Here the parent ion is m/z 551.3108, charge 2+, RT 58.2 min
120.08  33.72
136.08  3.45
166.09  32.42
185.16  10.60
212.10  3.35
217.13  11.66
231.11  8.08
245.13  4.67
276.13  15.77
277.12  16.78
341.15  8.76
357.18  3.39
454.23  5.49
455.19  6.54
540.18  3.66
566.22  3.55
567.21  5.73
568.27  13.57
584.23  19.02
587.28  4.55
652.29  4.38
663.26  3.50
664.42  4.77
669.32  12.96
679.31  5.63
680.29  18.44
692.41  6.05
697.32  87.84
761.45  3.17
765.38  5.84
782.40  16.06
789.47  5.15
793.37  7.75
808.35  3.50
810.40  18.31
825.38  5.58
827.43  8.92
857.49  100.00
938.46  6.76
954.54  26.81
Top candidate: FPPLREPVF 0.90
Modifications: none
Calculated mass: 1100.6019 Da
Share of listed intensity explained: 32%
Bond coverage: 3 of 8
Protein: Small ribosomal subunit protein mS23 (MRPS23, Q9Y3D9)
Location: 38-46
Observed mass: 1100.607 Da
Matched peaks:
mz,ion
166.09,y1
857.49,y7
954.54,y8
245.13,b2
217.13,a2
692.41,int(PLREPV)
Likely also present: IPNENELQF, charge 2, m/z 552.28; its peaks: b4 454.23, b5 568.27, b6 697.32, b7 810.40, b8 938.46

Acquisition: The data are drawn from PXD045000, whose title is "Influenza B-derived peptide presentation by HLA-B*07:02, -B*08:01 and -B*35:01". The origin of the sample is Homo sapiens. Sample conditions: strain: C1R.B*35:01; material: B-lymphoblastoid cells; genotype: transfected with HLA-B*35:01; treatment: uninfected; extract: HLA class I peptides immunopurified with W6/32 antibody; fraction: pool 9. A protease was not used on the sample before the peptides were measured. The instrument in this experiment was Q Exactive.